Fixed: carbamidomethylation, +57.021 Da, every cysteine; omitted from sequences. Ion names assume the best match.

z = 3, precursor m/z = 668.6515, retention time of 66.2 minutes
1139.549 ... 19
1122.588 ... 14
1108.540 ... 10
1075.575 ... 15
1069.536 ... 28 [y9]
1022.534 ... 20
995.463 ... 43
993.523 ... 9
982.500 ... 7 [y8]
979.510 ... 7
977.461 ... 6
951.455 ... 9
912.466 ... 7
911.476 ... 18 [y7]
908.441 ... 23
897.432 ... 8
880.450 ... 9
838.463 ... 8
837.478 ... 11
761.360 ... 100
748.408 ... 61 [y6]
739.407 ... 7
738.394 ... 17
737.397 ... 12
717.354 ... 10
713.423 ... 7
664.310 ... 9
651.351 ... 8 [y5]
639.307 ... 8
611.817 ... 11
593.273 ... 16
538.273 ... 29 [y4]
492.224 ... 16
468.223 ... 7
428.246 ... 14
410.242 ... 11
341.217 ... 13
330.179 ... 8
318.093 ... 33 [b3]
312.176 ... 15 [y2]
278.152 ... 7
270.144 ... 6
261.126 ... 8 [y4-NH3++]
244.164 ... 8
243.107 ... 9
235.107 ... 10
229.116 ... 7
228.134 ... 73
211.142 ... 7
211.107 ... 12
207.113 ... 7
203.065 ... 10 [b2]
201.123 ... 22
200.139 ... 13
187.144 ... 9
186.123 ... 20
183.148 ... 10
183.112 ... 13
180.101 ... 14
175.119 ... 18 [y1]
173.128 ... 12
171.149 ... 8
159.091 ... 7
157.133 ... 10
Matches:
#1 SDDIYNQVSAYPLPEHR, 99%
Mods: none
Elemental formula: C88H130N24O30
Theoretical neutral mass: 2002.9385 Da
Share of listed intensity explained: 23%
Bonds covered: 10 of 16
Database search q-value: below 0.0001
Organism: Homo sapiens
Order not shown by the fragments: S1-D2, I4-V8, P14-E15
Another precursor seems to contribute: LNISFPATGCQK, 2+, precursor 668.34. Ions: b2 228.134, b3 341.217, b4 428.246, y4 492.224, y5 593.273, y6 664.310, y7 761.360, y9 995.463, y10 1108.540

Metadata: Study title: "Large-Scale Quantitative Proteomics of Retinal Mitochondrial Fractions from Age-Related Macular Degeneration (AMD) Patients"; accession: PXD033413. The material is from Homo sapiens. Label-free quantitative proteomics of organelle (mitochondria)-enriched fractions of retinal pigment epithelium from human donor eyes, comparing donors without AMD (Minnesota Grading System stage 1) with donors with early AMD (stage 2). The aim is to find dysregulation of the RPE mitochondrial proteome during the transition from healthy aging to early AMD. Experimental condition: material: retinal pigment epithelium, organelle-enriched fraction; clinical group: no AMD (Minnesota Grading System stage 1). Proteins were proteolysed with trypsin. Note that the instrument was Orbitrap Fusion Lumos.